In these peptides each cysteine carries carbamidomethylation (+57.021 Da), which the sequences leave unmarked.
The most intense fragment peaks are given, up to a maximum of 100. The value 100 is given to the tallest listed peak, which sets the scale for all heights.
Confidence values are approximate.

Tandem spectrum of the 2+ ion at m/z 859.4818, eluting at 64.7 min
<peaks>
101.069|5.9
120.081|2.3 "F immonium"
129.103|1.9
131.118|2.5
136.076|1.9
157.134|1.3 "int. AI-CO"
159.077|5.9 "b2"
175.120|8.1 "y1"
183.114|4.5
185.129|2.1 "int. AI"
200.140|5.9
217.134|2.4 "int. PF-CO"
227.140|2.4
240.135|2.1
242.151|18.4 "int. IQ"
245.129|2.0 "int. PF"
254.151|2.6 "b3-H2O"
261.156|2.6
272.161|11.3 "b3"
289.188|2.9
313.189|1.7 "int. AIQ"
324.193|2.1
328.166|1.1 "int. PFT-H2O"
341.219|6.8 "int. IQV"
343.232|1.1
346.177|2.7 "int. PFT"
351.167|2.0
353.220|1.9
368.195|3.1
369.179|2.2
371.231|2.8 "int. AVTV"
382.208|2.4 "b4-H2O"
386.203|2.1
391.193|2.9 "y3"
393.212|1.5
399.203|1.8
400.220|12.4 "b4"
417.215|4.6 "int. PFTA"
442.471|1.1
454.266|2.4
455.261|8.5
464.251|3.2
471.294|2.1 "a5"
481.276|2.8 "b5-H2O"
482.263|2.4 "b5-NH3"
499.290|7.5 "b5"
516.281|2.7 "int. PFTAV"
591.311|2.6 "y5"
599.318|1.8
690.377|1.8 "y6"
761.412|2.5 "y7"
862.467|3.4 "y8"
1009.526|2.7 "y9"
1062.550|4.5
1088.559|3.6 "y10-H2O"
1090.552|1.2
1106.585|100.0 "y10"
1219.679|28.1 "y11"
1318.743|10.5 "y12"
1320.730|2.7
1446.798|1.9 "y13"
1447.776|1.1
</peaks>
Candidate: SAIQVLPFTAVTVSER
Estimated probability: 0.99
Modifications: none
Molecular formula: C77H128N20O24
Calculated monoisotopic mass: 1716.9410 Da
Precursor error: +4.7 ppm
Bond coverage: 12 of 15

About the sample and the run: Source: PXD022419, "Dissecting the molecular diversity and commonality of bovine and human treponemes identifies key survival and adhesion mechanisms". Sample conditions: material: cell pellet. Proteins were subjected to digestion with trypsin. Spectra from Q Exactive.